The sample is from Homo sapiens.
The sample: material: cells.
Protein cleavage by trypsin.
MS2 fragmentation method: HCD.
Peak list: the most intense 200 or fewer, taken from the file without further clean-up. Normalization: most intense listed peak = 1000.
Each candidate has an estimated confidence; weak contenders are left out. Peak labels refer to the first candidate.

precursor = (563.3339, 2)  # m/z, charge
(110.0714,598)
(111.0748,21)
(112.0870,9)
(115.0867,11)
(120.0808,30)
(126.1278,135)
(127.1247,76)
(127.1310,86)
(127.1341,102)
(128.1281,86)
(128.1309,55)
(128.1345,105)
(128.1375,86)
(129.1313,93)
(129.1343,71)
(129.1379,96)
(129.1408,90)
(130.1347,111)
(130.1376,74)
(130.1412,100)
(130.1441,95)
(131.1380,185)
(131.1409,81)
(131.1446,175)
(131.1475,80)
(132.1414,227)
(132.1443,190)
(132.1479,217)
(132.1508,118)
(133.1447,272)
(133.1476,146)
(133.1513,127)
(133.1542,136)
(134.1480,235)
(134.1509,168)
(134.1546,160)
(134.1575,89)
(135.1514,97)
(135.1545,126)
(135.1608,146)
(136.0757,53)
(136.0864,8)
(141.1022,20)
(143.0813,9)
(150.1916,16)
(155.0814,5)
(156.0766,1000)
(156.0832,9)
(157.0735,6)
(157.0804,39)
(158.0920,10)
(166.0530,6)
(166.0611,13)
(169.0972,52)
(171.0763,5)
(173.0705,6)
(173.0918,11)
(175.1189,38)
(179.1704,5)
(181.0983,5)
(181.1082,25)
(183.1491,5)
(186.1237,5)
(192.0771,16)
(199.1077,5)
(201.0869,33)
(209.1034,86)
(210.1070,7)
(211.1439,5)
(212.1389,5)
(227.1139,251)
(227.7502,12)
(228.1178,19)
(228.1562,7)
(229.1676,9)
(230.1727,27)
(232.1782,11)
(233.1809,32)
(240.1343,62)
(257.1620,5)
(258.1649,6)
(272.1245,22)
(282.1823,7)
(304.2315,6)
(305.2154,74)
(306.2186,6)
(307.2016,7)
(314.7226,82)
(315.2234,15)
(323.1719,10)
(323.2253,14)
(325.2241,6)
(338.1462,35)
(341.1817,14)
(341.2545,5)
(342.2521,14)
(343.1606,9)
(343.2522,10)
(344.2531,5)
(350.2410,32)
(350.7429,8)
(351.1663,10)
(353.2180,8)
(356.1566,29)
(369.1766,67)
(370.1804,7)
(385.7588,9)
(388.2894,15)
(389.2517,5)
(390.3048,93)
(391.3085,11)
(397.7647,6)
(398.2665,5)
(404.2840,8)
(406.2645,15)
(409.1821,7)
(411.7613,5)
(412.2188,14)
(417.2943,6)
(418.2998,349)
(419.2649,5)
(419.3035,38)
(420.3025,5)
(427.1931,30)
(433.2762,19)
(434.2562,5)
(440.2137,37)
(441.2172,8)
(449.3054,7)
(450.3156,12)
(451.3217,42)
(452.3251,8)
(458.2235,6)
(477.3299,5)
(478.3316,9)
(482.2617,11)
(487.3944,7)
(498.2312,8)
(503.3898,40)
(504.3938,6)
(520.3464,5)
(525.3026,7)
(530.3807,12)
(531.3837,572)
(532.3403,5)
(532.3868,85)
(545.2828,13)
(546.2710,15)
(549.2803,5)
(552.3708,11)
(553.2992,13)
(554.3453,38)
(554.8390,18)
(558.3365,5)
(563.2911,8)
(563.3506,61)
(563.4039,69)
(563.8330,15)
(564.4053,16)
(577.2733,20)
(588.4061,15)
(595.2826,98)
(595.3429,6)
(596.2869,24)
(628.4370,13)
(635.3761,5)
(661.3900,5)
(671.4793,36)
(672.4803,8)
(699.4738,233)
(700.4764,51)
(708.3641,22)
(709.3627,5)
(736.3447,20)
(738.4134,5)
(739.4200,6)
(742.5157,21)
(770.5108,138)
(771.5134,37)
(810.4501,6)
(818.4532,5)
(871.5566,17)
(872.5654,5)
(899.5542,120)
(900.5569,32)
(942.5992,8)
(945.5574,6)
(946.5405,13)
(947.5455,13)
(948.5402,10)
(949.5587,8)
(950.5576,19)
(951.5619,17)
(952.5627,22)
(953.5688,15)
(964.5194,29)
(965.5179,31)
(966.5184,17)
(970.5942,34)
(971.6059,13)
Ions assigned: 110.07 -> immonium H | 111.07 -> immonium H 13C | 115.09 -> internal-AA-CO | 126.13 -> reporter ion | 127.12 -> reporter ion | 127.13 -> reporter ion | 127.13 -> reporter ion | 128.13 -> reporter ion | 128.13 -> reporter ion | 128.13 -> reporter ion | 128.14 -> reporter ion | 129.13 -> reporter ion | 129.13 -> reporter ion | 129.14 -> reporter ion | 129.14 -> reporter ion | 130.13 -> reporter ion | 130.14 -> reporter ion | 130.14 -> reporter ion | 130.14 -> reporter ion | 131.14 -> reporter ion | 131.14 -> reporter ion | 131.14 -> reporter ion | 131.15 -> reporter ion | 132.14 -> reporter ion | 132.14 -> reporter ion | 132.15 -> reporter ion | 132.15 -> reporter ion | 133.14 -> reporter ion | 133.15 -> reporter ion | 133.15 -> reporter ion | 133.15 -> reporter ion | 134.15 -> reporter ion | 134.15 -> reporter ion | 134.15 -> reporter ion | 134.16 -> reporter ion | 135.15 -> reporter ion | 135.15 -> reporter ion | 135.16 -> reporter ion | 141.10 -> internal-PA-CO | 143.08 -> internal-AA | 156.08 -> y1 | 157.08 -> y1 13C | 169.10 -> internal-PA | 173.09 -> internal-AE-CO | 183.15 -> internal-LP-CO | 201.09 -> internal-AE | 209.10 -> y2-H2O | 210.11 -> y2-H2O 13C | 211.14 -> internal-LP | 227.11 -> y2 | 228.12 -> y2 13C | 240.13 -> internal-PAA | 272.12 -> internal-AAE | 282.18 -> internal-LPA | 305.22 -> whole tag | 306.22 -> whole tag 13C | 338.15 -> y3-H2O | 343.16 -> internal-AAEA | 353.22 -> internal-LPAA | 356.16 -> y3 | 369.18 -> internal-PAAE | 370.18 -> internal-PAAE 13C | 390.30 -> a1 | 391.31 -> a1 13C | 409.18 -> y4-H2O | 418.30 -> b1 | 419.30 -> b1 13C | 427.19 -> y4 | 440.21 -> internal-PAAEA | 441.22 -> internal-PAAEA 13C | 498.23 -> y5 | 503.39 -> a2 | 504.39 -> a2 13C | 531.38 -> b2 | 532.39 -> b2 13C | 577.27 -> y6-H2O | 595.28 -> y6 | 596.29 -> y6 13C | 628.44 -> b3 | 671.48 -> a4 | 672.48 -> a4 13C | 699.47 -> b4 | 700.48 -> b4 13C | 708.36 -> y7 | 709.36 -> y7 13C | 742.52 -> a5 | 770.51 -> b5 | 771.51 -> b5 13C | 871.56 -> a6 | 872.57 -> a6 13C | 899.55 -> b6 | 900.56 -> b6 13C | 942.60 -> a7 | 970.59 -> b7 | 971.61 -> b7 13C
Best candidate: [+304.2071]-LLPAAEAH - almost certain
Theoretical neutral mass: 1124.6514 Da; Mass error: +1.6 ppm; Protein match: Tripartite motif-containing protein 72 (TRIM72, Q6ZMU5); Protein's organism: Homo sapiens; Precursor neutral mass: 1124.653 Da; Stretches of unproven order: none